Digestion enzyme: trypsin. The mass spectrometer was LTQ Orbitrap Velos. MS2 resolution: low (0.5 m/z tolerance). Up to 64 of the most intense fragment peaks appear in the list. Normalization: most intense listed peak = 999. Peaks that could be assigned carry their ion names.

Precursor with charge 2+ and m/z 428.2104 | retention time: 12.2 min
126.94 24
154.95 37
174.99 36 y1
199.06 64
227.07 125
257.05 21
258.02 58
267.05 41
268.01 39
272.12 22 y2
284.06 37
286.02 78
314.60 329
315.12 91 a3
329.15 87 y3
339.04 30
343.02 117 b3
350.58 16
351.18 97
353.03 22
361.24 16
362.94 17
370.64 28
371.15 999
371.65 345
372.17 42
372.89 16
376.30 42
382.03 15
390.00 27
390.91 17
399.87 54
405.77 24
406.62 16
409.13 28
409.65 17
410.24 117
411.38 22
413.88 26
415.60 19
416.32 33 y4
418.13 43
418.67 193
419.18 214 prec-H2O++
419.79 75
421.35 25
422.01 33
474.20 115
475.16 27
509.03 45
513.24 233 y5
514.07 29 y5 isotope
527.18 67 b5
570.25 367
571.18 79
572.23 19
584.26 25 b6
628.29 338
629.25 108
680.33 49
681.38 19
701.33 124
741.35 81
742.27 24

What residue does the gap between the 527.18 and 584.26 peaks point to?
The difference is 57.08, which corresponds to glycine (G), residue mass 57.02.

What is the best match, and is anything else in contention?
MNPPSGPR, 95%

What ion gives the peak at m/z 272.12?
It is y2 at m/z 272.12: the last 2 residues (PR), charge 1+.

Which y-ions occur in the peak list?
y1, y2, y3, y4 and y5.

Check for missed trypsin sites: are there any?
Count: 0.

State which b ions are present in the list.
b3, b5 and b6.